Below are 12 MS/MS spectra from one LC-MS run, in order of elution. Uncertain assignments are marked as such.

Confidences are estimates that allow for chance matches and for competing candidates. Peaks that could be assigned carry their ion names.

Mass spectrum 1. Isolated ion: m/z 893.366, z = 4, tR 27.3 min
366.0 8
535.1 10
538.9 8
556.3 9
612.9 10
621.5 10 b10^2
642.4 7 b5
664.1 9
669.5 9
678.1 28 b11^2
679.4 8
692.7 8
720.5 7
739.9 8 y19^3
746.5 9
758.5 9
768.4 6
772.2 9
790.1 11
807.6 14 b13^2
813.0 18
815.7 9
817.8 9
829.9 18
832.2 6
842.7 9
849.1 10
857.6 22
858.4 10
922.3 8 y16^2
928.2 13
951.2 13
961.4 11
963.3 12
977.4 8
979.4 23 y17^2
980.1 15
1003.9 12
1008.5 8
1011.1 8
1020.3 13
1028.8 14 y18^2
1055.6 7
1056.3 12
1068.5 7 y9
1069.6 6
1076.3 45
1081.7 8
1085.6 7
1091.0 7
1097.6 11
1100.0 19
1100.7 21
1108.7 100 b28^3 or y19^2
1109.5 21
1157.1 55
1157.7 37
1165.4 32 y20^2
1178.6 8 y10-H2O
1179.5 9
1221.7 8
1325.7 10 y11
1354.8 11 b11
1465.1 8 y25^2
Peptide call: NC[Carbamidomethyl]ETHKDDQLIC[Carbamidomethyl]VNEN[Deamidated]GGC[Carbamidomethyl]EQYC[Carbamidomethyl]SDHTGTK
Probability: 0.65
Close rivals: NC[Carbamidomethyl]ETHKDDQLIC[Carbamidomethyl]VNENGGC[Carbamidomethyl]EQYC[Carbamidomethyl]SDHTGTK isolated at M+1, 0.10; NC[Carbamidomethyl]ETHKDDQLIC[Carbamidomethyl]VNENGGC[Carbamidomethyl]EQ[Deamidated]YC[Carbamidomethyl]SDHTGTK, 0.10

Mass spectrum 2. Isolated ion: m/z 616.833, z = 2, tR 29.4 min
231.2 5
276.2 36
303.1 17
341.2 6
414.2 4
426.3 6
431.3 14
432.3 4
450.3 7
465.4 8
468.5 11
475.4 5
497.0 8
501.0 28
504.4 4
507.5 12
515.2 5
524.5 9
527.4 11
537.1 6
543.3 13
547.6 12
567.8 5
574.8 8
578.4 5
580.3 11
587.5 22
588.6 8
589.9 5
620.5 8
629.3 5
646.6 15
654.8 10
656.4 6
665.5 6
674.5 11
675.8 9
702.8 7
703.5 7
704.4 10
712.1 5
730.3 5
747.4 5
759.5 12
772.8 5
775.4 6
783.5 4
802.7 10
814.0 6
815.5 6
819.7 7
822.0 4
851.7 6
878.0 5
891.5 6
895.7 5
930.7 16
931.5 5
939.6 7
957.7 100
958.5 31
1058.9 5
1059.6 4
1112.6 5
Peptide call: unidentified

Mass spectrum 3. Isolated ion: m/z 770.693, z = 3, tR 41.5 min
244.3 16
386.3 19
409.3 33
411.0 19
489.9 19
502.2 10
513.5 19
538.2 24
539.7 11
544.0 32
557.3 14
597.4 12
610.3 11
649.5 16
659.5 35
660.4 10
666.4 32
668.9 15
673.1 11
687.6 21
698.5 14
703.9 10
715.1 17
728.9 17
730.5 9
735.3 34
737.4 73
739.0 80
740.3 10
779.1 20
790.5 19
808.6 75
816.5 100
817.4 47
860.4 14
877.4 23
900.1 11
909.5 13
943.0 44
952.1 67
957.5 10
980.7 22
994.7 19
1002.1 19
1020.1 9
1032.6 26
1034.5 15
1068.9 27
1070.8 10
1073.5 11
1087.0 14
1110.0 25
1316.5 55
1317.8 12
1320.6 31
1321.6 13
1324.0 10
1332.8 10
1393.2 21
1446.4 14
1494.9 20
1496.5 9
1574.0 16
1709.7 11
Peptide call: unidentified

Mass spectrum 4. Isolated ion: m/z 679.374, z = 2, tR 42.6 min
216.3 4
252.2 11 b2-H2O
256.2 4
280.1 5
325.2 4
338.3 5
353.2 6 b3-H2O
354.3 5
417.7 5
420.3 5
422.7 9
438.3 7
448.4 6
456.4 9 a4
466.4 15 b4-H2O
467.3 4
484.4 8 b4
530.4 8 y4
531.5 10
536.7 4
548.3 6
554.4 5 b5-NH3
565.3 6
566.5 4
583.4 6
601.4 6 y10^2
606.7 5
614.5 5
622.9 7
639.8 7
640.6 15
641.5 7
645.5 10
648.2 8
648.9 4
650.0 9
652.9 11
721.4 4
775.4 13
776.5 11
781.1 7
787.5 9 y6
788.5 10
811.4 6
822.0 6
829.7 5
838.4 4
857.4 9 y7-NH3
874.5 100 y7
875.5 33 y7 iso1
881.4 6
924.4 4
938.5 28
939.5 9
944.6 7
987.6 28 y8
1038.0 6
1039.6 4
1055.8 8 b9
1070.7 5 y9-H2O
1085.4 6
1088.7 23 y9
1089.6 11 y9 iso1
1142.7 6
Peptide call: [Formyl]-KLTISEQNIQR
Probability: 0.85
PTMs: formylation on the N-terminus | Calculated mass: 1356.7361 Da | Share of listed intensity explained: 47% | Stretches of unproven order: E6-Q7, N8-I9, Q10-R11

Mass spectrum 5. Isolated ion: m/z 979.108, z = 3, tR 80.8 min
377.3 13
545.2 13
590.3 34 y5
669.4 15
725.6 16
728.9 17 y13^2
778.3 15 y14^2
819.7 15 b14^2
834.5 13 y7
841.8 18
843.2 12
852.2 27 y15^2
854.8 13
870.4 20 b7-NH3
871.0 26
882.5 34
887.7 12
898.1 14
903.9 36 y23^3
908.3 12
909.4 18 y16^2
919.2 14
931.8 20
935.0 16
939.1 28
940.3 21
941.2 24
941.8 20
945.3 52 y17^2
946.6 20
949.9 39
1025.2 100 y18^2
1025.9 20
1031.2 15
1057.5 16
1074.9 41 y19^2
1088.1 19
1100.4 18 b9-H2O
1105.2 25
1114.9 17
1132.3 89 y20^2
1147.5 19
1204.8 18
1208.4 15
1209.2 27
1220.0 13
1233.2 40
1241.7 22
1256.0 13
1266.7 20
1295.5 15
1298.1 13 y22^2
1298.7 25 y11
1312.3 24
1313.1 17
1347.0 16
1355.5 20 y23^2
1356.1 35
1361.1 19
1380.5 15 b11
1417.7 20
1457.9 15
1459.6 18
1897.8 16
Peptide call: LLNNW[Dioxidation]DVC[Carbamidomethyl]ADM[Oxidation]VGTFTDTEDPAKFK
Probability: 0.85
PTMs: dioxidation on W5, carbamidomethylation on C8 and oxidation on M11 | Calculated mass: 2934.3052 Da | Share of listed intensity explained: 39% | Stretches of unproven order: N4-W5, G13-T14, F15-T18, E19-D20, P21-K25

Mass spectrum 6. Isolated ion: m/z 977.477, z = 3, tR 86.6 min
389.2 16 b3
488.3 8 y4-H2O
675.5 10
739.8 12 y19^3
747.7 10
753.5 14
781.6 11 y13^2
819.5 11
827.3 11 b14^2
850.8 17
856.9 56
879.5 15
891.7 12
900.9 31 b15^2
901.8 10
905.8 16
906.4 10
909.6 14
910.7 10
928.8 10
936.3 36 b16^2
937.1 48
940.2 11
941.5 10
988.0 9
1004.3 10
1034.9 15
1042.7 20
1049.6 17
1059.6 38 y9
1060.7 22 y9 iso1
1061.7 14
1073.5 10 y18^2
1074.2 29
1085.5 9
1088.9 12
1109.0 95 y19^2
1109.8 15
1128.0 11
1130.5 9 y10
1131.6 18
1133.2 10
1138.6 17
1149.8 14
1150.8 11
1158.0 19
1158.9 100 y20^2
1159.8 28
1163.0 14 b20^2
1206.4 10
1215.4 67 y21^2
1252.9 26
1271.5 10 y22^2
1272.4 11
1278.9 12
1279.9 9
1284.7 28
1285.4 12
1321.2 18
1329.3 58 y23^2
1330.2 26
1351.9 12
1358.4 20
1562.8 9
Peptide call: IC[Carbamidomethyl]DLLVANN[Deamidated]HFAHFFAPQNLTNMNK
Probability: 0.55
Close rivals: IC[Carbamidomethyl]DLLVANNHFAHFFAPQN[Deamidated]LTNMNK, 0.10; IC[Carbamidomethyl]DLLVAN[Deamidated]NHFAHFFAPQNLTNMNK, 0.05; IC[Carbamidomethyl]DLLVANNHFAHFFAPQNLTN[Deamidated]MNK, 0.05
The site of the modification is ambiguous.

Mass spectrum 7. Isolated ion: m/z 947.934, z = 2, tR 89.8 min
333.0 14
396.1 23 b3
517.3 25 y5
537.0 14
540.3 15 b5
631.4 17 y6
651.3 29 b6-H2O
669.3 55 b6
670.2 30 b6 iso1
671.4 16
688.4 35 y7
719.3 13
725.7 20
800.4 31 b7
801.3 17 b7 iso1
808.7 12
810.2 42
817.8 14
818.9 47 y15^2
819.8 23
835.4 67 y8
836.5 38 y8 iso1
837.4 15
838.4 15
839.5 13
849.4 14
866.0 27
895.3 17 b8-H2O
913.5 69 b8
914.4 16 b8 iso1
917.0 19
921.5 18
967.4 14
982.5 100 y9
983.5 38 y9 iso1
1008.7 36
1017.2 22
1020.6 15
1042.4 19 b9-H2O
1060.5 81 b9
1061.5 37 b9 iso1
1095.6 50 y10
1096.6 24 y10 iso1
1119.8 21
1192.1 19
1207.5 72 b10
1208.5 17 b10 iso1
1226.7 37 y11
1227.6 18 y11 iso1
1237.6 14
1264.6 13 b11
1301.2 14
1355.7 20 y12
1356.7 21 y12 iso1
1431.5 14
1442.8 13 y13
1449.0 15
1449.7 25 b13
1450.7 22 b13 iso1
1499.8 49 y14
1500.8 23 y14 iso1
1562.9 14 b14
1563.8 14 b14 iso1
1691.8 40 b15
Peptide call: [Formyl]-TEHGSEMLFFGNAIEGK
Probability: 0.85
PTMs: formylation on the N-terminus | Calculated mass: 1893.8567 Da | Share of listed intensity explained: 73% | Stretches of unproven order: T1-E2, G16-K17

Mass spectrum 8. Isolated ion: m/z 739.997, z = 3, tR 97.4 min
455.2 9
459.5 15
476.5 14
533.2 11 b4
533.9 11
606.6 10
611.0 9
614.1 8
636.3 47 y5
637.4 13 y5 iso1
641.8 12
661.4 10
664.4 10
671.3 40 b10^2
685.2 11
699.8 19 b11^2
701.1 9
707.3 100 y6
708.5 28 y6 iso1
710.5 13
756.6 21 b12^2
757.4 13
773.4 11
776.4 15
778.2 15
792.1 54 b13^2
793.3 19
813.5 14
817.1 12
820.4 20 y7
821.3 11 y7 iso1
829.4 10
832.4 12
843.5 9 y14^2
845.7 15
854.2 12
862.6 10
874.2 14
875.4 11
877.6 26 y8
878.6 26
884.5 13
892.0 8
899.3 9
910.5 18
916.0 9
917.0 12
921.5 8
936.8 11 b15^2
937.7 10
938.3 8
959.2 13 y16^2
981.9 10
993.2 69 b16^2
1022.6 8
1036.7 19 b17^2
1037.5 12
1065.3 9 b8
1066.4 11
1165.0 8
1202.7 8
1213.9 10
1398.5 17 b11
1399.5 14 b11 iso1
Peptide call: [Formyl]-C[Carbamidomethyl]LC[Carbamidomethyl]AC[Carbamidomethyl]PFKFEGIAC[Carbamidomethyl]EISK
Probability: 0.85
PTMs: formylation on the N-terminus, carbamidomethylation on C1, carbamidomethylation on C3, carbamidomethylation on C5 and carbamidomethylation on C14 | Calculated mass: 2216.9727 Da | Share of listed intensity explained: 52% | Stretches of unproven order: C1-L2, C3-A4, C5-K8, F9-E10, C14-E15

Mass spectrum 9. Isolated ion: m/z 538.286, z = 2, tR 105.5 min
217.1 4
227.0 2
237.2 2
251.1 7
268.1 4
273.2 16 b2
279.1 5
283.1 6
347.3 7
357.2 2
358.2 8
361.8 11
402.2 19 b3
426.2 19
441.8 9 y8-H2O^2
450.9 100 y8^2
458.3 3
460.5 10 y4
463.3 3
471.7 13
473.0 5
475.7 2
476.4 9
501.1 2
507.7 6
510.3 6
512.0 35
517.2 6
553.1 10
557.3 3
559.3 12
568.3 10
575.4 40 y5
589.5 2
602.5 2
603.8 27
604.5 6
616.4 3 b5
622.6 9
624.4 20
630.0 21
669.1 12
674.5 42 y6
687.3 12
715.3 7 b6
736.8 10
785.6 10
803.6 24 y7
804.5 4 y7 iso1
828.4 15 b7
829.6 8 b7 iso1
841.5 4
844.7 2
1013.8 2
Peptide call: [Formyl]-FPEVDVLTK
Probability: 0.85
PTMs: formylation on the N-terminus | Calculated mass: 1074.5597 Da | Share of listed intensity explained: 47% | Stretches of unproven order: T8-K9

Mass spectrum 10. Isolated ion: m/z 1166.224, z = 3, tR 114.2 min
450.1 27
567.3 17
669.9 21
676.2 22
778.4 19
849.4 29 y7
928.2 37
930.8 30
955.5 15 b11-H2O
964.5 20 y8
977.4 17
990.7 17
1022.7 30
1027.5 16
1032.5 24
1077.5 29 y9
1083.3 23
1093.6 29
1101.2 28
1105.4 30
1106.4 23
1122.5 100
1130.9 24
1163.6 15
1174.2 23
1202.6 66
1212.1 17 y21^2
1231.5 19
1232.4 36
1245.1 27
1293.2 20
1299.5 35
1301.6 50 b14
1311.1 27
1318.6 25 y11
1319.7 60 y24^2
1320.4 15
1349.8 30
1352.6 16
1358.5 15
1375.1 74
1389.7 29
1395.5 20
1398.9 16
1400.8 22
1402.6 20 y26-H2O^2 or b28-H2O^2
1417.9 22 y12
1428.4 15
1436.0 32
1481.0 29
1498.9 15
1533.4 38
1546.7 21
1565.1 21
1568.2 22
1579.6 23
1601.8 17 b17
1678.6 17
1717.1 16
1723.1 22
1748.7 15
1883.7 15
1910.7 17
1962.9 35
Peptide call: SFAAGIQALGGTNINDAMLM[Dioxidation]AVQLLDSSNQEER
Probability: 0.20
Close rivals: SFAAGIQALGGTNINDAM[Dioxidation]LMAVQLLDSSNQEER, 0.15
The site of the modification is ambiguous.

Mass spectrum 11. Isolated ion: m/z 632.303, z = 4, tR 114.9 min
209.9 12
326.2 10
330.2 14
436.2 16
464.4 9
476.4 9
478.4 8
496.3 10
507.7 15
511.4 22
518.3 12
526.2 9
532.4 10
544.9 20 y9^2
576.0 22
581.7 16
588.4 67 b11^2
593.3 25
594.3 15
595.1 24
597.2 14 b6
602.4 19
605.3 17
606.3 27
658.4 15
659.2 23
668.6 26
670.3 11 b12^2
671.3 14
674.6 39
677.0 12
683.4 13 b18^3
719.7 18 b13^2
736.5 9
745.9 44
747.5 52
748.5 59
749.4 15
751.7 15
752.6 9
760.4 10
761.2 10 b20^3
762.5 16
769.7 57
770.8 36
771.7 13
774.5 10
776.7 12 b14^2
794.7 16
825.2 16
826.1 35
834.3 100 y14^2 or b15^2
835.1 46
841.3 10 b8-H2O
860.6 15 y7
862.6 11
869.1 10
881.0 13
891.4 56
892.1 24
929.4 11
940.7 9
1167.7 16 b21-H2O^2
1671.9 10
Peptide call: GSSVHQ[Deamidated]DFLGFYVLDSHRM[Oxidation]SAR
Probability: 0.65
Close rivals: GSSVHQDFLGFYVLDSHRM[Oxidation]SAR isolated at M+1, 0.20
Either deamidation, or the instrument picked a heavier isotope.

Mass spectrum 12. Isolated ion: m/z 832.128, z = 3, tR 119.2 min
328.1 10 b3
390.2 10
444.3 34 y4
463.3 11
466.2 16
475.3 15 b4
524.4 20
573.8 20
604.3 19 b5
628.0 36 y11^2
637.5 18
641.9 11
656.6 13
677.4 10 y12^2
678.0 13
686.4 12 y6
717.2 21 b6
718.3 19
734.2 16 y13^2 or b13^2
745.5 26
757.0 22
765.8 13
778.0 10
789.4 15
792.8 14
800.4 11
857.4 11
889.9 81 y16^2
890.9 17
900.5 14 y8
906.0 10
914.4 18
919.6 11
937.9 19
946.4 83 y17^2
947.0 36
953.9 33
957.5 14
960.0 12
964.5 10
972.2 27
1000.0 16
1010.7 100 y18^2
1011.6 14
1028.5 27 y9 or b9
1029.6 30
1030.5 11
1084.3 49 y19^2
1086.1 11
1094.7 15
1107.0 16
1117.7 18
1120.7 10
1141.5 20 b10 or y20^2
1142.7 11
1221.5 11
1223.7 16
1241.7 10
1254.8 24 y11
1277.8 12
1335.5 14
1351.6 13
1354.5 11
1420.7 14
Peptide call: [Formyl]-IADFELPTIIVPEQTIEIPSIK
Probability: 0.40

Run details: The sample was sourced from Homo sapiens. Experimental condition: material: blood plasma, immunodepleted of 14 abundant proteins. Cleaved with trypsin. Instrument used: LTQ Orbitrap Elite. Fragmentation used: CID. Fragments were measured at unit resolution, so match them within 0.5 m/z.